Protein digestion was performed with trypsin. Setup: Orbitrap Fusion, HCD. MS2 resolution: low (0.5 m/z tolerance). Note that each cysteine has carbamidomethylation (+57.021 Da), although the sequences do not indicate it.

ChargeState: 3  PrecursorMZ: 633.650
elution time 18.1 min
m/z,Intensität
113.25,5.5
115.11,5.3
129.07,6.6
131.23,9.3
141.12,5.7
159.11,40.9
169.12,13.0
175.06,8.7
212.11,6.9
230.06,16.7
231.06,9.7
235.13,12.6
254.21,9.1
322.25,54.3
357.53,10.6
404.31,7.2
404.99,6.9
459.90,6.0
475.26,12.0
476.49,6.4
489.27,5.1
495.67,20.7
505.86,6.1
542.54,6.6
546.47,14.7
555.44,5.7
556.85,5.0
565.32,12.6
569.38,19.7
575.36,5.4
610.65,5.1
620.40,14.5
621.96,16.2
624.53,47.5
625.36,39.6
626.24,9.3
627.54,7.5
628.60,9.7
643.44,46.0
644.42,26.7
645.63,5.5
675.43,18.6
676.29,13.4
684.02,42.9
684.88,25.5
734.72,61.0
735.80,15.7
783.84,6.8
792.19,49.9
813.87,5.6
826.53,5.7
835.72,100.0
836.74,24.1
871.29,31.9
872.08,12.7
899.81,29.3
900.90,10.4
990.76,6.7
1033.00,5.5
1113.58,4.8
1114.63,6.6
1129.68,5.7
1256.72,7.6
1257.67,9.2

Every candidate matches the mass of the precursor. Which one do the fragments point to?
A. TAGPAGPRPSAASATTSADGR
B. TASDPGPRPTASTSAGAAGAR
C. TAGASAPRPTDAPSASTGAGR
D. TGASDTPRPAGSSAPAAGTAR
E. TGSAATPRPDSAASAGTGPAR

D, peptide TGASDTPRPAGSSAPAAGTAR.

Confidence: confident, 99%
Labelled peaks:
131.23	a2
141.12	b2-H2O
159.11	b2
175.06	y1
212.11	b3-H2O
230.06	b3
322.25	y7^2
404.31	y4
475.26	y5
546.47	y6
643.44	y7
684.02	y15^2
734.72	y16^2
792.19	y17^2
826.53	y18-H2O^2
835.72	y18^2
871.29	y19^2
899.81	y20^2
1113.58	y13
1256.72	b14